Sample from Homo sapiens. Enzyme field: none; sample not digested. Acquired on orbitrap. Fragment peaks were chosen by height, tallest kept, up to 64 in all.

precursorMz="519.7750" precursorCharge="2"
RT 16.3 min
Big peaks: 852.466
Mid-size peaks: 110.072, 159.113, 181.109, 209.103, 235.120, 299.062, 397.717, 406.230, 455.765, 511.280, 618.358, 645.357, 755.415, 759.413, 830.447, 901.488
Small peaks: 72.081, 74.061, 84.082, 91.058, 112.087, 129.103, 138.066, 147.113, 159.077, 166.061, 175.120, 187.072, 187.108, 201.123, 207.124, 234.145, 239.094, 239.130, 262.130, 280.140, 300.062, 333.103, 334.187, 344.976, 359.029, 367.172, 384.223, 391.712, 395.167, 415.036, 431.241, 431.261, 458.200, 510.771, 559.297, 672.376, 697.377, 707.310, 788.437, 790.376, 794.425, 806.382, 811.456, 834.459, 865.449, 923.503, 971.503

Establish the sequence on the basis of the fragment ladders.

Precursor m/z 519.7750, charge 2+, neutral mass 1037.535 Da.

y series, read from the C-terminus, starting from water plus a proton (19.018):
y1 175.120: +156.102 = R
y 431.241: +256.121 = perhaps Q + Q
y 559.297: +128.056 = Q
y 672.376: +113.079 = L/I
y 759.413: +87.037 = S
y 830.447: +71.034 = A
y 901.488: +71.041 = A
Last y ion to MH+: 137.05 = H

Take a proton (1.007) as the start and read the b series from the N-terminus:
b2 209.103: +208.096 = a mass that would fit A + H
b3 280.140: +71.037 = A
b4 367.172: +87.032 = S

From these steps alone: HAASLQ[256.121 Da]R. Read L as L or I.

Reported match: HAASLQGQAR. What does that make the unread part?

256.121 = GQA (calculated 256.117)
The whole peptide comes to 1037.537 Da, against 1037.535 measured.

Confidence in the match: 0.99
Fragment assignments:
* 110.072 = H immonium
* 112.087 = R-NH3 immonium
* 175.120 = y1
* 181.109 = a2
* 209.103 = b2
* 262.130 = b3-H2O
* 280.140 = b3
* 367.172 = b4
* 431.241 = y4
* 510.771 = prec-H2O(2+)
* 559.297 = y5
* 672.376 = y6
* 759.413 = y7
* 830.447 = y8
* 901.488 = y9